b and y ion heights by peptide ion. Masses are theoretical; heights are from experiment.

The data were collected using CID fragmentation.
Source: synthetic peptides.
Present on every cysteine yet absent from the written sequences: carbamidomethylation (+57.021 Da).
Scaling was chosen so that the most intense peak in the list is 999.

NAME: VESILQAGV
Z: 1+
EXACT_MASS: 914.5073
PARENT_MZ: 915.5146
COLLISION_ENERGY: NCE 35
|peak_mz|intensity|annotation|
|:---|:---|:---|
|741.4141|999|b7|
|798.4356|679|b8|
|670.3770|500|b6|
|374.2034|140|y4|
|487.2875|140|y5|
|687.4036|140|y7|
|542.3184|70|b5|
|600.3715|60|y6|
|816.4462|50|y8|
|429.2344|30|b4|

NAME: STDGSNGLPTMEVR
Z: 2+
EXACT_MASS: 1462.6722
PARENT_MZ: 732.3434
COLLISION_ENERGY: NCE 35
|peak_mz|intensity|annotation|
|:---|:---|:---|
|902.4764|999|y8|
|274.1874|593|y2|
|1016.5193|593|y9|
|638.3035|406|y12²⁺|
|688.8274|406|y13²⁺|
|845.4550|375|y7|
|403.2299|312|y3|
|534.2704|219|y4|
|1160.5729|219|y11|
|1190.4994|187|b12|
|562.2103|156|b6|
|1061.4568|156|b11|
|1103.5514|156|y10|
|1289.5677|156|b13|
|508.7633|125|y9²⁺|
|619.2318|125|b7|
|635.3181|125|y5|
|448.1674|94|b5|
|1275.5997|94|y12|
|930.4163|62|b10|
|304.1139|31|b3|
|361.1354|31|b4|
|580.7900|31|y11²⁺|
|829.3687|31|b9|

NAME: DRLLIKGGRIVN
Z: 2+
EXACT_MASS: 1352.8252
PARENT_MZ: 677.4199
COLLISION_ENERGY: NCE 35
|peak_mz|intensity|annotation|
|:---|:---|:---|
|619.9064|999|y11²⁺|
|611.3875|709|b5|
|615.3573|120|y6|
|505.3169|110|b9²⁺|
|1082.7045|70|y10|
|739.4825|60|b6|
|743.4523|60|y7|
|856.5363|50|y8|
|969.6204|50|y9|
|272.1353|40|b2|
|498.3035|40|b4|
|561.8589|40|b10²⁺|
|541.8558|30|y10²⁺|
|558.3358|30|y5|
|853.5254|30|b8|
|372.2298|20|y7²⁺|
|385.2194|20|b3|
|796.5040|20|b7|
|485.3138|10|y9²⁺|
|501.3144|10|y4|

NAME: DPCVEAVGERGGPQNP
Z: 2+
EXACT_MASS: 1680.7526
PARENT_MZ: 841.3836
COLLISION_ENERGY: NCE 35
|peak_mz|intensity|annotation|
|:---|:---|:---|
|783.8701|999|y15²⁺|
|911.4330|250|y9|
|771.3342|230|b7|
|1227.5422|160|b12|
|726.8304|100|b14²⁺|
|1113.4994|80|b10|
|1452.6536|80|b14|
|672.2657|70|b6|
|725.3689|70|y7|
|1210.5811|70|y12|
|1010.5014|60|y10|
|455.2249|50|y4|
|735.3437|50|y14²⁺|
|957.3982|50|b9|
|854.4115|40|y8|
|1081.5385|40|y11|
|1170.5208|40|b11|
|472.1860|30|b4|
|569.2678|30|y6|
|601.2286|30|b5|
|828.3557|30|b8|
|373.1176|20|b3|

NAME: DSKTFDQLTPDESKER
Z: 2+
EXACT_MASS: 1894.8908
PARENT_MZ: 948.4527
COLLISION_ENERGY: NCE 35
|peak_mz|intensity|annotation|
|:---|:---|:---|
|860.4108|999|y7|
|890.9392|579|y15²⁺|
|1202.6012|500|y10|
|961.4585|420|y8|
|648.3311|330|y5|
|694.3043|290|b6|
|1074.5426|250|y9|
|861.3969|240|b15²⁺|
|1317.6281|180|y11|
|1036.4945|150|b9|
|1464.6489|150|b13|
|847.4232|140|y14²⁺|
|1248.5742|140|b11|
|519.2885|120|y4|
|1565.7441|100|y13|
|579.2773|80|b5|
|783.3757|80|y13²⁺|
|763.3581|60|y6|
|935.4469|60|b8|
|432.2565|50|y3|
|732.8519|50|y12²⁺|
|1377.6168|40|b12|
|1721.7865|30|b15|
|822.3629|20|b7|
|1133.5474|20|b10|
|1592.7439|20|b14|
|331.1612|10|b3|
|659.3177|10|y11²⁺|